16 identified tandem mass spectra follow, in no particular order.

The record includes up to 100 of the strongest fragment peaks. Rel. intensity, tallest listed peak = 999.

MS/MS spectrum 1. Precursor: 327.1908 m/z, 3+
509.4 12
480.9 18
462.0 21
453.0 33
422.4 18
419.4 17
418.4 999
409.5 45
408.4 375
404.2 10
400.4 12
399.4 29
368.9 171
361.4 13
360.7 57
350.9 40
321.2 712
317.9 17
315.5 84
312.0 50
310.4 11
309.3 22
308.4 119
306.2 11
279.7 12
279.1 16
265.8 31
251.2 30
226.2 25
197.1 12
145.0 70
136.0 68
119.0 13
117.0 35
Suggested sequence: GSVNISFKK
How sure: confident
Fragment annotation:
y_5++: 312.0
y_6++: 368.9
y_7++: 418.4
y_8++: 462.0
y_8+++: 308.4
b_2: 145.0
b_3-H2O: 226.2
b_8-H2O++: 408.4
a_2: 117.0
prec-H2O+++: 321.2

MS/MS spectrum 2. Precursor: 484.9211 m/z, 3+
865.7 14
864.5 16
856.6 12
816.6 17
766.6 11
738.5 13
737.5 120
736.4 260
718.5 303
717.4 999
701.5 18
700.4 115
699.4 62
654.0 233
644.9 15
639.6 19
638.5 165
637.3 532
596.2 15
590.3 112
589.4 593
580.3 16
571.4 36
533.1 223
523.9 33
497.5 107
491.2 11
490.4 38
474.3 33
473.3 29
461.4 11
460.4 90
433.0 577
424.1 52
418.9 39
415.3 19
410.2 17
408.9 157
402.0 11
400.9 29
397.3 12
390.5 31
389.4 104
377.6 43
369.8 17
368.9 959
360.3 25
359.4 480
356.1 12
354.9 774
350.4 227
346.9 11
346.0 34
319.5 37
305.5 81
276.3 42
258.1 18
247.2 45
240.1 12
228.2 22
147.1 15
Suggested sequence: ARFDFVQEAIEK
How sure: confident
Fragment annotation:
y_2: 276.3
y_3: 389.4
y_4: 460.4
y_5: 589.4
y_6: 717.4
y_6++: 359.4
y_7++: 408.9
b_2: 228.2
b_4: 490.4
b_5: 637.3
b_6: 736.4
b_6++: 368.9
b_7: 864.5
b_7++: 433.0
b_8++: 497.5
b_9++: 533.1
b_11++: 654.0
y_5-H2O: 571.4
y_6-H2O: 699.4
y_6-NH3: 700.4
y_6-H2O++: 350.4
b_9-H2O++: 523.9
y_3 M+1: 390.5
y_4 M+1: 461.4
b_4 M+1: 491.2
y_5 M+1: 590.3
b_5 M+1: 638.5
y_6-NH3 M+1: 701.5
y_6 M+1: 718.5
b_6 M+1: 737.5

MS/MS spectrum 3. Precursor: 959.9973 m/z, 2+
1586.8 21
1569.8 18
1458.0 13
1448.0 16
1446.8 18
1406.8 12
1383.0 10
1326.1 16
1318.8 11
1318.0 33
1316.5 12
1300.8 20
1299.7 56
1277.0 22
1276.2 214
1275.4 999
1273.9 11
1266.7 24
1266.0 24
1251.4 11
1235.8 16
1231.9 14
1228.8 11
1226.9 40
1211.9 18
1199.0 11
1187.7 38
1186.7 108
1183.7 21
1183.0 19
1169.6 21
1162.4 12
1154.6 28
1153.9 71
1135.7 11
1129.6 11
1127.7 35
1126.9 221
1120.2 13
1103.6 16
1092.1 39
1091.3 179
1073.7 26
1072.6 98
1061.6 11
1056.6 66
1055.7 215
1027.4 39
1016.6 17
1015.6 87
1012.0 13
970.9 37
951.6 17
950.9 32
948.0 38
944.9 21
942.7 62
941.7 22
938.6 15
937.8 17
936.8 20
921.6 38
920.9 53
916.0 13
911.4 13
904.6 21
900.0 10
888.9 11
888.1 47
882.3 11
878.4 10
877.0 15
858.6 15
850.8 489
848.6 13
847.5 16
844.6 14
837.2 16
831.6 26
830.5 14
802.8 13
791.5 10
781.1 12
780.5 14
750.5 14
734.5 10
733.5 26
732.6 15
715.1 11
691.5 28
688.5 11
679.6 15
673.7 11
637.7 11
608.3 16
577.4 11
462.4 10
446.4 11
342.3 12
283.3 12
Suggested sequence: MDILFLNGPNLNMLGTR
How sure: confident
Fragment annotation:
y_6: 691.5
y_9: 1015.6
y_10: 1072.6
y_11: 1186.7
y_12: 1299.7
b_6: 733.5
b_8: 904.6
b_14: 1586.8
y_10-NH3: 1055.7
y_11-NH3: 1169.6
b_6 M+1: 734.5
y_9 M+1: 1016.6
y_10-NH3 M+1: 1056.6
y_10 M+1: 1073.7
y_11 M+1: 1187.7
y_12 M+1: 1300.8

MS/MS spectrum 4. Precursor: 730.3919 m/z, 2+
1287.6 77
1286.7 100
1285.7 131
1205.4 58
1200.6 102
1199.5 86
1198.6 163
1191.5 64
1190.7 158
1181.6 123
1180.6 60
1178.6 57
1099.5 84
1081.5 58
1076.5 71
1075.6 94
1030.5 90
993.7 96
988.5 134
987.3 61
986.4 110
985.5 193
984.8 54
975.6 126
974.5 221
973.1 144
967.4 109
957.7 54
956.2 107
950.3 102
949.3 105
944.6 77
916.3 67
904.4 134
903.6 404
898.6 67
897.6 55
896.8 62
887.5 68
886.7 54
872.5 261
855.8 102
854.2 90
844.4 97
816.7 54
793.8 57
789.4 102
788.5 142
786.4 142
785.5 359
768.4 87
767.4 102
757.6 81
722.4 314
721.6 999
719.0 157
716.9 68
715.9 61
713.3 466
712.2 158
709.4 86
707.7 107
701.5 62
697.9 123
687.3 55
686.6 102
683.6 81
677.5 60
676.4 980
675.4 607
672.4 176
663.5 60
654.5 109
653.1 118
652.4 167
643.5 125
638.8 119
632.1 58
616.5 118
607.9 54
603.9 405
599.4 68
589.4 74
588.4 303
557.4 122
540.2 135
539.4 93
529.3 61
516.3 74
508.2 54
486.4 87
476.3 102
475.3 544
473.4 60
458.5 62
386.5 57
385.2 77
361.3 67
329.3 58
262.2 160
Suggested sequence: GVIDTADLSLNVSR
How sure: confident
Fragment annotation:
y_2: 262.2
y_3: 361.3
y_4: 475.3
y_5: 588.4
y_6: 675.4
y_7: 788.5
y_8: 903.6
y_9: 974.5
y_10: 1075.6
y_11: 1190.7
y_12++: 652.4
b_4: 385.2
b_5: 486.4
b_6: 557.4
b_7: 672.4
b_8: 785.5
b_9: 872.5
b_10: 985.5
b_11: 1099.5
b_12: 1198.6
b_6-H2O: 539.4
b_8-H2O: 767.4
b_11-H2O: 1081.5
b_12-H2O: 1180.6
b_12-NH3: 1181.6
a_6: 529.3
a_9: 844.4
b_13 or y_12-H2O: 1285.7
prec-H2O++: 721.6
y_4 M+1: 476.3
y_5 M+1: 589.4
b_8 M+1: 786.4
y_9 M+1: 975.6
b_10 M+1: 986.4
y_10 M+1: 1076.5
b_12 M+1: 1199.5

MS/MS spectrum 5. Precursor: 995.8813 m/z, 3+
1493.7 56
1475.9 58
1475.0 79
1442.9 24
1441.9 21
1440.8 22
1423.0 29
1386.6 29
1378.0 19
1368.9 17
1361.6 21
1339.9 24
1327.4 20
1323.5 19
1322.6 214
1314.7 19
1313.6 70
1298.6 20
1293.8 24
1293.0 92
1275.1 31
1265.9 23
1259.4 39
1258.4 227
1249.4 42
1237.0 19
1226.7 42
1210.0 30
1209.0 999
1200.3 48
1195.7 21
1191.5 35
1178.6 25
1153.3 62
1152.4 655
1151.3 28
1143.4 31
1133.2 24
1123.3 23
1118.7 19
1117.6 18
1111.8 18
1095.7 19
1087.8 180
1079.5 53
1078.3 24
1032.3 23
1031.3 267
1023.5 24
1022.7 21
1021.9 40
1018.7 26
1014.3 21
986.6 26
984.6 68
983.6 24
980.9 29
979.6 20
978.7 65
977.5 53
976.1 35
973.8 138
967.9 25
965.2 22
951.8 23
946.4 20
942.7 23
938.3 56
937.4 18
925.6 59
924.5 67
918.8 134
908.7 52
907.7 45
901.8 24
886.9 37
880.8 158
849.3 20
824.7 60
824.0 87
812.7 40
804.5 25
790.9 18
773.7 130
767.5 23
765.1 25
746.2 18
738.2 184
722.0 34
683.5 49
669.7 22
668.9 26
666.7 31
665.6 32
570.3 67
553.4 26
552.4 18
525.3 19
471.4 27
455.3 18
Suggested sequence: LTQQVIELDADLTAPINAGDNIGHLIIK
How sure: confident
Fragment annotation:
y_14: 1475.0
y_14++: 738.2
y_15++: 773.7
y_16++: 824.0
y_17++: 880.8
y_21++: 1087.8
y_22++: 1152.4
y_23++: 1209.0
y_24++: 1258.4
b_4: 471.4
b_5: 570.3
b_6: 683.5
b_11: 1226.7
b_12: 1339.9
b_13: 1440.8
b_17++: 918.8
y_19++ or b_19-H2O++: 973.8
y_20++ or b_20-H2O++: 1031.3
y_25++ or b_12-NH3: 1322.6
b_13 M+1: 1441.9
y_14 M+1: 1475.9

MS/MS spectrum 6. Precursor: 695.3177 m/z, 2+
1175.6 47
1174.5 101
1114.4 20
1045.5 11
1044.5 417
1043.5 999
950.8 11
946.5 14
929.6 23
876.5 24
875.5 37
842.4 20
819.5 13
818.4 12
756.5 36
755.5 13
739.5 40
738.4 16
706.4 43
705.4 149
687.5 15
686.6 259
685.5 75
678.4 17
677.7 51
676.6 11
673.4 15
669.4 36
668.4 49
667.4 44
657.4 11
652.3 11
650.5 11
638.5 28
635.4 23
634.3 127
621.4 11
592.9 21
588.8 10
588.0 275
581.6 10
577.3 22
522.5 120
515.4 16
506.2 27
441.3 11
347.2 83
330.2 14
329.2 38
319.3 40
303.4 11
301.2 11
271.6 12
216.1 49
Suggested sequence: NTMPAGIAGADDEK
How sure: confident
Fragment annotation:
y_4: 506.2
y_5: 577.3
y_6: 634.3
y_7: 705.4
y_9: 875.5
y_11: 1043.5
y_11++: 522.5
y_12: 1174.5
y_12++: 588.0
y_13++: 638.5
b_2: 216.1
b_3: 347.2
b_7: 685.5
b_8: 756.5
y_10-NH3: 929.6
b_3-H2O: 329.2
b_7-H2O: 667.4
b_7-NH3: 668.4
b_8-NH3: 739.5
a_3: 319.3
prec-H2O++: 686.6
y_6 M+1: 635.4
y_7 M+1: 706.4
y_9 M+1: 876.5
y_11 M+1: 1044.5
y_12 M+1: 1175.6

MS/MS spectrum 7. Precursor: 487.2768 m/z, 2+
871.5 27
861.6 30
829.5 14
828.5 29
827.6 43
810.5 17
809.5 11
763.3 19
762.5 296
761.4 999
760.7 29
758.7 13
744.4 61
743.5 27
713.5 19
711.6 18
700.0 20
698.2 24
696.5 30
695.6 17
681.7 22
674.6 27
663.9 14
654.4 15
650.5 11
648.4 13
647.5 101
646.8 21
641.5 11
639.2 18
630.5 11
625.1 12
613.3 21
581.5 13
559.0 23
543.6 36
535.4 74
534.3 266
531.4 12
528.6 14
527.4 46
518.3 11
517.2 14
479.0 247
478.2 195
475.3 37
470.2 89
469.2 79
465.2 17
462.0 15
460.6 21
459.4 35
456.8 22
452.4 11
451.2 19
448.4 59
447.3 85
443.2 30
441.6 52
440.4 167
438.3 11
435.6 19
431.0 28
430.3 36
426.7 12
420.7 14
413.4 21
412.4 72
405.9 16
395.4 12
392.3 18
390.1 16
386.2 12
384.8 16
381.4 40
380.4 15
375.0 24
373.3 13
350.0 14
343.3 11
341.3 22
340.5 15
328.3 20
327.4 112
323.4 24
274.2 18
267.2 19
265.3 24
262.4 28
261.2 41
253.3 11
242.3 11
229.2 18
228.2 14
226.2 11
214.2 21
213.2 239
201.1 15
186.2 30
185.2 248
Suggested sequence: LVNLSWNK
How sure: confident
Fragment annotation:
y_2: 261.2
y_3: 447.3
y_4: 534.3
y_5: 647.5
y_6: 761.4
b_2: 213.2
b_3: 327.4
b_4: 440.4
b_5: 527.4
b_7: 827.6
y_3-NH3: 430.3
y_6-H2O: 743.5
y_6-NH3: 744.4
b_6-NH3: 696.5
a_2: 185.2
a_4: 412.4
prec-H2O++: 478.2
b_5 M+1: 528.6
y_4 M+1: 535.4
y_5 M+1: 648.4
y_6 M+1: 762.5
b_7 M+1: 828.5

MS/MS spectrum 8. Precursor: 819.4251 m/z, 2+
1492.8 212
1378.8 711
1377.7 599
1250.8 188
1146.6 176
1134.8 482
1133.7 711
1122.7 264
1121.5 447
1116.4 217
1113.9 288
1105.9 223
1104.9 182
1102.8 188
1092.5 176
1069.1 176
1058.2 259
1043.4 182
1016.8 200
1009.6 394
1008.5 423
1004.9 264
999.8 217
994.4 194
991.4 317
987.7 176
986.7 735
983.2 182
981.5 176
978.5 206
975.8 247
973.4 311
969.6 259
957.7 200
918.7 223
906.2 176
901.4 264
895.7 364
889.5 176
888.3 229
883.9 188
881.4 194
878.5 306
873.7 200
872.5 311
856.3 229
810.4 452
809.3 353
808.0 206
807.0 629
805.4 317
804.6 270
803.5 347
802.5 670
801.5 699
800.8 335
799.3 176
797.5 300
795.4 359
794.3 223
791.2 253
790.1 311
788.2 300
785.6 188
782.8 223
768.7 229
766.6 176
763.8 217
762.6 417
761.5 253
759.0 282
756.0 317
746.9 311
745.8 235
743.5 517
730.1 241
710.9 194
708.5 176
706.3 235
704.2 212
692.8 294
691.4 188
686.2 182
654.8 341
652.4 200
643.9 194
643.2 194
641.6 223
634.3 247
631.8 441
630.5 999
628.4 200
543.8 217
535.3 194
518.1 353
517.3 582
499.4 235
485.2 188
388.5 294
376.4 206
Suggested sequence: IFDEFNELLEQIK
How sure: confident
Fragment annotation:
y_3: 388.5
y_4: 517.3
y_5: 630.5
y_6: 743.5
y_7: 872.5
y_8: 986.7
y_9: 1133.7
y_10++: 631.8
y_11: 1377.7
b_3: 376.4
b_5: 652.4
b_8: 1008.5
b_9: 1121.5
b_10: 1250.8
b_11: 1378.8
y_4-H2O: 499.4
y_8-NH3: 969.6
b_5-H2O: 634.3
prec-H2O++: 810.4
y_7 M+1: 873.7
y_8 M+1: 987.7
b_9 M+1: 1122.7
y_9 M+1: 1134.8

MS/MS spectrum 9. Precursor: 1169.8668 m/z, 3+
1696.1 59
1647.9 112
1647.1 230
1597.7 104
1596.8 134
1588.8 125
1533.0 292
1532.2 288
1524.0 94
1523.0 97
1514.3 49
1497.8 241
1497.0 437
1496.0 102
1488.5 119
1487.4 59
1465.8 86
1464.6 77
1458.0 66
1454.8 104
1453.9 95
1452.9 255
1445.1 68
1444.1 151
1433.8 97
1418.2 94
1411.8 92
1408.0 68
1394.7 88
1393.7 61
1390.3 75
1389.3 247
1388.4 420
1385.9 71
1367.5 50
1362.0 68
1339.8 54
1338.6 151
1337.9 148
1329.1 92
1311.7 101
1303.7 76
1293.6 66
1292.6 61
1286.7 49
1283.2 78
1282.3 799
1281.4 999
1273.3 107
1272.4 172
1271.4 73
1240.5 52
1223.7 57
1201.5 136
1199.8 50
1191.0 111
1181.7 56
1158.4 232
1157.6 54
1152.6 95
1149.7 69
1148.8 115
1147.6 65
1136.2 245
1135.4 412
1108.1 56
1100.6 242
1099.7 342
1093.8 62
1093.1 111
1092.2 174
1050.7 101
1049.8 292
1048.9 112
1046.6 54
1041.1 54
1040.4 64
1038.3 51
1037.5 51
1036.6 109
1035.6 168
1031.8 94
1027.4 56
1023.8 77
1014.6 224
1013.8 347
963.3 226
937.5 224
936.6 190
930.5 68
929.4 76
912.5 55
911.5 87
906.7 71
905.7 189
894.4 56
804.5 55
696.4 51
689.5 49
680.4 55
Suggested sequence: TNTEASETIYEATATDNNAVTYTLEDGNQKDK
How sure: confident
Fragment annotation:
y_6: 689.5
y_7: 804.5
y_9: 1046.6
y_10: 1147.6
y_16++: 905.7
y_18++: 1013.8
y_21++: 1135.4
y_22++: 1199.8
y_23++: 1281.4
y_24++: 1337.9
y_25++: 1388.4
y_26++: 1452.9
y_28++: 1532.2
y_30++: 1647.1
b_9-H2O: 929.4
b_14-H2O: 1464.6
b_20++ or y_19++: 1048.9
y_20++ or b_21++: 1099.7
y_12-NH3 or b_13-NH3: 1394.7
y_12 or b_13: 1411.8
b_28++ or y_27++: 1496.0

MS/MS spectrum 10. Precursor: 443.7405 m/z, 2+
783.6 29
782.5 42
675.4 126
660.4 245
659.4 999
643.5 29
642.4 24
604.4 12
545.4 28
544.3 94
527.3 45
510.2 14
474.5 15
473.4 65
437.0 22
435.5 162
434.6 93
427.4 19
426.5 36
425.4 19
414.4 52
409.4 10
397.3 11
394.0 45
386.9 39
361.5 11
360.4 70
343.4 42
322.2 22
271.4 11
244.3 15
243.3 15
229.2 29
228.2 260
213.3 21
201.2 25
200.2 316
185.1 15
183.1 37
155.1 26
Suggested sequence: NIDAINAR
How sure: confident
Fragment annotation:
y_3: 360.4
y_4: 473.4
y_5: 544.3
y_6: 659.4
y_7++: 386.9
b_2: 228.2
b_4: 414.4
y_6-NH3: 642.4
a_2: 200.2
prec-H2O++: 434.6
y_3 M+1: 361.5
y_4 M+1: 474.5
y_5 M+1: 545.4
y_6 M+1: 660.4

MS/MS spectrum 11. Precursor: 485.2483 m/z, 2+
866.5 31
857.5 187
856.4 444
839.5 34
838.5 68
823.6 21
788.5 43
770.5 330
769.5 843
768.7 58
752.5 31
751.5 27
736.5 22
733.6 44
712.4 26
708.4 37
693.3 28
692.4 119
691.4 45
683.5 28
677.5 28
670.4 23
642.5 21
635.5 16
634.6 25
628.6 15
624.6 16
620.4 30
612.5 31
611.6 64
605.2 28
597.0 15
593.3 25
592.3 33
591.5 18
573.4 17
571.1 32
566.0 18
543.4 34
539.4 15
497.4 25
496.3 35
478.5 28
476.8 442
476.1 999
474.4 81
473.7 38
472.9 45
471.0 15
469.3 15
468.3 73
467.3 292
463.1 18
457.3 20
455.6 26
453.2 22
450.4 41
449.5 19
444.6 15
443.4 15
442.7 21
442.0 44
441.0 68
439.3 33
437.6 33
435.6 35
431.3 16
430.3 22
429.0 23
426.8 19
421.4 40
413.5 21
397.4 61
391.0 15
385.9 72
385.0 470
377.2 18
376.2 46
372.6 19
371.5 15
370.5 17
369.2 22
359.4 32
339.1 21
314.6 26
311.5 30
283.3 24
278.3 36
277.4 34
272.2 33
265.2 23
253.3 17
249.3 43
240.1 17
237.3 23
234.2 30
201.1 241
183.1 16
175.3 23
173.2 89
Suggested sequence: ISGTDVYSK
How sure: confident
Fragment annotation:
y_2: 234.2
y_3: 397.4
y_4: 496.3
y_6: 712.4
y_7: 769.5
y_8: 856.4
b_2: 201.1
b_4: 359.4
b_5: 474.4
b_7: 736.5
b_8: 823.6
y_4-H2O: 478.5
y_7-H2O: 751.5
y_8-H2O: 838.5
a_2: 173.2
prec-H2O++: 476.1
y_7 M+1: 770.5
y_8 M+1: 857.5

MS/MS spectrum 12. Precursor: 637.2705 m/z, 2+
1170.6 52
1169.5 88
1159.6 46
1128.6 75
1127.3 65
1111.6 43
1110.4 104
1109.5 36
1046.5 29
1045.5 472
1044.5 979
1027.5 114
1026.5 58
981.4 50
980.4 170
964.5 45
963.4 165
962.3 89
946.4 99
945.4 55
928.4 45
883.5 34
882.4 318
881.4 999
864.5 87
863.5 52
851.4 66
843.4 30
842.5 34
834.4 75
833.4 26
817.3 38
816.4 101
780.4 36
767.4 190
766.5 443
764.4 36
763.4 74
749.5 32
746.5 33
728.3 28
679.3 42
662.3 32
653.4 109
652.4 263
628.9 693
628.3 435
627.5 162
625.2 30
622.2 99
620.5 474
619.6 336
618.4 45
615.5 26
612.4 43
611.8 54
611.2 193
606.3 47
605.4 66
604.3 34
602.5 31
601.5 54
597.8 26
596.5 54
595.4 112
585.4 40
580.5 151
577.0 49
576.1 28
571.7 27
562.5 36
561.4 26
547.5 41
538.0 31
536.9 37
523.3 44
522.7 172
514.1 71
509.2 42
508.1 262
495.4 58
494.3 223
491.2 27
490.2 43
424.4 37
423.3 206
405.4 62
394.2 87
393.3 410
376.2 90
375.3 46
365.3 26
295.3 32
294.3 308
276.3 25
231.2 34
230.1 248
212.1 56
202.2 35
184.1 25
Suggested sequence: NDYDNGTAEFK
How sure: confident
Fragment annotation:
y_2: 294.3
y_3: 423.3
y_4: 494.3
y_5: 595.4
y_6: 652.4
y_7: 766.5
y_8: 881.4
y_9: 1044.5
y_9++: 522.7
y_10: 1159.6
y_10++: 580.5
b_2: 230.1
b_3: 393.3
b_4: 508.1
b_5: 622.2
b_6: 679.3
b_7: 780.4
b_8: 851.4
b_9: 980.4
y_2-H2O: 276.3
y_8-H2O: 863.5
y_8-NH3: 864.5
y_9-H2O: 1026.5
y_9-NH3: 1027.5
b_2-H2O: 212.1
b_3-NH3: 376.2
b_4-H2O: 490.2
b_5-H2O: 604.3
b_6-NH3: 662.3
b_7-NH3: 763.4
b_8-H2O: 833.4
b_8-NH3: 834.4
b_9-H2O: 962.3
b_9-NH3: 963.4
b_10-H2O: 1109.5
b_10-NH3: 1110.4
a_2: 202.2
prec-H2O++: 628.3
b_3 M+1: 394.2
y_3 M+1: 424.4
y_4 M+1: 495.4
b_4 M+1: 509.2
y_5 M+1: 596.5
y_6 M+1: 653.4
b_7-NH3 M+1: 764.4
y_7 M+1: 767.4
y_8 M+1: 882.4
b_9-NH3 M+1: 964.5
b_9 M+1: 981.4
y_9 M+1: 1045.5
b_10-NH3 M+1: 1111.6

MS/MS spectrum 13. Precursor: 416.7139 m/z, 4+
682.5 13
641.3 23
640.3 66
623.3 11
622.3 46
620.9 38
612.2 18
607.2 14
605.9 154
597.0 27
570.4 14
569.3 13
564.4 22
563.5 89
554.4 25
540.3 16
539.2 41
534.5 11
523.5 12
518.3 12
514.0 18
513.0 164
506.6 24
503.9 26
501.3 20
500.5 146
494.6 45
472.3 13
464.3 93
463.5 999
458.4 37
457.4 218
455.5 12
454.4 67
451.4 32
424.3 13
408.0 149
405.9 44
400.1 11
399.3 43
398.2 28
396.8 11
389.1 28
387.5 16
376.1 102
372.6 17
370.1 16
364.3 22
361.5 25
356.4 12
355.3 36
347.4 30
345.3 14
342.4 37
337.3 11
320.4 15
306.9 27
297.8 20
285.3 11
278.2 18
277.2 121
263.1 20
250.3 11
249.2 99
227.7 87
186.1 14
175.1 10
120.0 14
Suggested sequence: FEFDTVDKIDVAHK
How sure: confident
Fragment annotation:
y_3: 355.3
y_4++: 227.7
y_7++: 405.9
y_8++: 463.5
y_9++: 513.0
y_10++: 563.5
y_10+++: 376.1
y_11++: 620.9
b_2: 277.2
b_5: 640.3
b_10++: 605.9
b_5-H2O: 622.3
a_2: 249.2
y_3 M+1: 356.4
b_5-H2O M+1: 623.3
b_5 M+1: 641.3

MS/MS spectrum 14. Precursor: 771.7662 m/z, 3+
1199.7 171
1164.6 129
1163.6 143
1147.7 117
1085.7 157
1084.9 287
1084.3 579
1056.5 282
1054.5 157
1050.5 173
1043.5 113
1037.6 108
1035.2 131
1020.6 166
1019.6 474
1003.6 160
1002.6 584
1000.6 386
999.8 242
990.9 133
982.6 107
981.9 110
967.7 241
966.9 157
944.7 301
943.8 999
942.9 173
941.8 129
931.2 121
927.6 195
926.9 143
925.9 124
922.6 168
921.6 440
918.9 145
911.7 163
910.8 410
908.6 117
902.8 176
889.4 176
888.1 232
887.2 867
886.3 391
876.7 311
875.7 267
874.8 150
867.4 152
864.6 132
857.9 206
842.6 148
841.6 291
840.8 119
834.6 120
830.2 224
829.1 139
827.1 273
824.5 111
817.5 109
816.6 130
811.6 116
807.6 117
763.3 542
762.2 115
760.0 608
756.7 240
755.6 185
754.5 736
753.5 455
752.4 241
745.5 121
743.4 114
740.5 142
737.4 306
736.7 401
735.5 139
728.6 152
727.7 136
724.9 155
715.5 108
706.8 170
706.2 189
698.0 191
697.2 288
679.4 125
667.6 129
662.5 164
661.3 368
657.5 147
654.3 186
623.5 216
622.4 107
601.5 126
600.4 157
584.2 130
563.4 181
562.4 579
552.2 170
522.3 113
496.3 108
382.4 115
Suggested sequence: TTINLNIAPVINQFIVTQGEK
How sure: confident
Fragment annotation:
y_5: 562.4
y_6: 661.3
y_8: 921.6
y_10: 1163.6
y_15++: 829.1
y_16++: 886.3
y_17++: 942.9
y_18++: 999.8
b_6: 657.5
b_8: 841.6
b_10: 1037.6
b_13++: 697.2
b_15++: 827.1
b_16++: 876.7
b_19++: 1019.6
b_20++: 1084.3
y_5 M+1: 563.4
y_6 M+1: 662.5
b_8 M+1: 842.6
y_8 M+1: 922.6
y_10 M+1: 1164.6

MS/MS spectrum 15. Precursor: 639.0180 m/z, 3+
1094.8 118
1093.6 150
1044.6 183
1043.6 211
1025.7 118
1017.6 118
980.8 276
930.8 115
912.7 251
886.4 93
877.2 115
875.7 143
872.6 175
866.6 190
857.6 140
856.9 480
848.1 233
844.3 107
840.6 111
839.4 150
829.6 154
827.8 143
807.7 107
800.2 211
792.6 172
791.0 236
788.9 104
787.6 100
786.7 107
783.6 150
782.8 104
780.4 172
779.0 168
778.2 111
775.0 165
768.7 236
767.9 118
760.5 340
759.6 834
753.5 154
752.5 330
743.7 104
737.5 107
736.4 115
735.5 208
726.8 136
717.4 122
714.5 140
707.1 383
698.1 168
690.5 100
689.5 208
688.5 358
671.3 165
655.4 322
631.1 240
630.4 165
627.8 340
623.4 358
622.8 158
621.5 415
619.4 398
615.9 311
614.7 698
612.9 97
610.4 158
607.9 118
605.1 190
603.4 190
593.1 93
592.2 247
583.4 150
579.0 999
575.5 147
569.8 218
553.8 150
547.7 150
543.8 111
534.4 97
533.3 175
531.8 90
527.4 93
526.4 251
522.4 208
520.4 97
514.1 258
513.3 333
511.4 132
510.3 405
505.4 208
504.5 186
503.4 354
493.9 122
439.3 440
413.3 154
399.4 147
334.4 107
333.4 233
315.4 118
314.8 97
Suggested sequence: KTEEEVITILANAGIEGK
How sure: confident
Fragment annotation:
y_3: 333.4
y_5: 503.4
y_7: 688.5
y_8: 759.6
y_9: 872.6
y_14++: 714.5
y_15++: 779.0
b_7: 829.6
b_9: 1043.6
b_9++: 522.4
b_10++: 579.0
b_11++: 614.7
b_13++: 707.1
b_14++: 735.5
b_16++: 856.9
y_7 M+1: 689.5
y_8 M+1: 760.5

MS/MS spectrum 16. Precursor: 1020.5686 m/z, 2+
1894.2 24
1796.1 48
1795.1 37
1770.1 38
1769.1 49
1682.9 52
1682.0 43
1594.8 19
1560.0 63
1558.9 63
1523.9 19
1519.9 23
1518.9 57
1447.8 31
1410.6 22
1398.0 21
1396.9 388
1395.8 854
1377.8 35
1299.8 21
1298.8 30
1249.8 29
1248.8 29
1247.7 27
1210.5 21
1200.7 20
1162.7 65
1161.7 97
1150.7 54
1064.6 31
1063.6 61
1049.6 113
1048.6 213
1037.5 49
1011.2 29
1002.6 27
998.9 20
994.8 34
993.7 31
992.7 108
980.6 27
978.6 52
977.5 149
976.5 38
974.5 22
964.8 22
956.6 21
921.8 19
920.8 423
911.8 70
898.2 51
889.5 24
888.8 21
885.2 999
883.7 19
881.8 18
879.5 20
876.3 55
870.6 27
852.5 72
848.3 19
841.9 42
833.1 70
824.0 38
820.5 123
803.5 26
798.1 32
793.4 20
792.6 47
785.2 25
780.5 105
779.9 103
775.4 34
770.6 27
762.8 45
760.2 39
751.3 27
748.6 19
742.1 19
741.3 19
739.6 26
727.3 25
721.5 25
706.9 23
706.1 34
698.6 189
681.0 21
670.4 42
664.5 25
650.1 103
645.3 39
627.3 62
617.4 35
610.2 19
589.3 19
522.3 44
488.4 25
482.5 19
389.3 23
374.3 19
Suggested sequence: SIAPIYPHLAGQQAAYIVK
How sure: confident
Fragment annotation:
y_4: 522.3
y_6: 664.5
y_9: 977.5
y_10: 1048.6
y_11: 1161.7
y_12: 1298.8
y_12++: 650.1
y_13: 1395.8
y_13++: 698.6
y_14: 1558.9
y_14++: 779.9
y_16: 1769.1
y_16++: 885.2
y_17++: 920.8
b_6: 645.3
b_8: 879.5
b_9: 992.7
b_10: 1063.6
b_12: 1248.8
b_14: 1447.8
b_15: 1518.9
b_16: 1682.0
y_7-NH3: 775.4
b_6-H2O: 627.3
b_9-H2O: 974.5
a_6: 617.4
y_9 M+1: 978.6
b_9 M+1: 993.7
y_10 M+1: 1049.6
b_10 M+1: 1064.6
y_11 M+1: 1162.7
y_12 M+1: 1299.8
y_13 M+1: 1396.9
b_15 M+1: 1519.9
y_14 M+1: 1560.0
b_16 M+1: 1682.9
y_16 M+1: 1770.1

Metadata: Species listed for the study: Bathymodiolus thermophilus and Bathymodiolus azoricus. The sample: material: gill tissue. Digested with trypsin. The fragment scans are low resolution (about ±0.5 m/z).